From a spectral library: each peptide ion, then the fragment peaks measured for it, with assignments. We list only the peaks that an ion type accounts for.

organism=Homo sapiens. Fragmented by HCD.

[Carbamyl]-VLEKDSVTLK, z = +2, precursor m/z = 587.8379
129.102; 100 [y1-H2O]
130.086; 22 [y1-NH3]
143.082; 33 [b1]
147.113; 52 [y1]
215.139; 15 [int(TL)]
256.166; 17 [b2]
260.197; 24 [y2]
361.244; 18 [y3]
451.251; 16 [y8-H2O^2]
486.257; 9 [int(LEKD)]
516.801; 31 [y9^2]
547.346; 19 [y5]
662.372; 27 [y6]
790.465; 41 [y7]
919.510; 50 [y8]
1032.594; 22 [y9]
Certainty: 0.99

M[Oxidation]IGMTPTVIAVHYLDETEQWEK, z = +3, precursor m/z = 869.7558
110.072; 11 [imm. H]
129.102; 7 [y1-H2O]
136.076; 6 [imm. Y]
147.113; 7 [y1]
159.092; 10 [imm. W]
199.108; 5 [int(TP)]
233.132; 100 [a2]
254.150; 5 [b3-CH4SO]
258.145; 5 [y2-H2O]
261.127; 31 [b2]
276.156; 8 [y2]
280.166; 5 [int(PTV-H2O)]
298.176; 7 [int(PTV)]
318.148; 31 [b3]
449.188; 4 [b4]
462.235; 9 [y3]
482.298; 6 [int(PTVIA)]
550.237; 5 [b5]
581.367; 4 [int(PTVIAV)]
590.294; 5 [y4]
739.335; 7 [y11^2]
880.930; 5 [y14^2]
949.428; 6 [y7]
1029.514; 33 [y17^2]
1064.451; 8 [y8]
1080.037; 12 [y18^2]
1174.069; 25 [y20^2]
1177.538; 12 [y9]
1340.599; 14 [y10]
1477.660; 21 [y11]
1576.731; 8 [y12]
1647.767; 10 [y13]
1760.854; 6 [y14]
Certainty: 0.99

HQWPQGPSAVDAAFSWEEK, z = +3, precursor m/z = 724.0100
110.072; 29 [imm. H]
120.081; 36 [imm. F]
129.103; 17 [y1-H2O]
130.087; 12 [y1-NH3]
147.113; 17 [y1]
159.092; 22 [imm. W]
187.072; 13 [int(DA)]
215.103; 11 [int(VD)]
226.119; 13 [int(PQ)]
258.145; 14 [y2-H2O]
266.125; 34 [b2]
276.156; 17 [y2]
286.140; 10 [int(AVD)]
367.672; 22 [b6^2]
387.188; 17 [y3-H2O]
405.200; 16 [y3]
434.194; 18 [b3-H2O]
450.710; 33 [b8-H2O^2]
452.205; 75 [b3]
486.228; 32 [b9-H2O^2]
591.279; 30 [y4]
677.317; 68 [b5]
678.313; 69 [y5]
734.339; 57 [b6]
825.379; 74 [y6]
896.417; 54 [y7]
900.414; 22 [b8-H2O]
918.427; 16 [b8]
967.454; 40 [y8]
989.461; 49 [b9]
1082.481; 100 [y9]
1181.550; 30 [y10]
1252.590; 10 [y11]
Certainty: 0.90

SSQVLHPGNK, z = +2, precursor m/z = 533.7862
101.072; 61 [imm. Q]
110.072; 13 [imm. H]
129.103; 10 [y1-H2O]
130.087; 6 [y1-NH3]
147.077; 22 [a2]
147.113; 8 [y1]
157.061; 6 [b2-H2O]
175.072; 18 [b2]
216.098; 9 [int(SQ)]
235.119; 6 [int(HP)]
261.156; 5 [y2]
285.120; 14 [b3-H2O]
303.130; 22 [b3]
318.178; 8 [y3]
350.219; 6 [int(VLH)]
374.204; 5 [a4]
397.220; 8 [y4-H2O]
398.202; 7 [y4-NH3]
402.199; 19 [b4]
415.230; 100 [y4]
438.242; 19 [y8-NH3^2]
446.754; 6 [y8^2]
490.270; 12 [y9^2]
515.285; 6 [b5]
552.290; 26 [y5]
624.347; 6 [a6]
652.342; 11 [b6]
665.374; 37 [y6]
764.443; 38 [y7]
875.476; 10 [y8-NH3]
892.502; 11 [y8]
Certainty: 0.99

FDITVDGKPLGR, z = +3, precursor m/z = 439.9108
120.081; 100 [imm. F]
173.129; 21 [int(TV-CO)]
175.120; 9 [y1]
186.124; 8 [int(GK)]
187.145; 7 [int(IT-CO)]
201.124; 26 [int(TV)]
215.140; 8 [int(IT)]
229.119; 9 [int(DI)]
235.106; 18 [a2]
263.103; 20 [b2]
314.201; 8 [y6^2]
316.152; 7 [int(TVD)]
371.714; 10 [y7^2]
421.249; 11 [y8^2]
429.724; 8 [b8-H2O^2]
442.279; 65 [y4]
471.773; 32 [y9^2]
478.248; 7 [b9-H2O^2]
528.315; 16 [y10^2]
585.829; 14 [y11^2]
627.395; 28 [y6]
742.424; 44 [y7]
841.490; 18 [y8]
942.544; 10 [y9]
Certainty: 0.99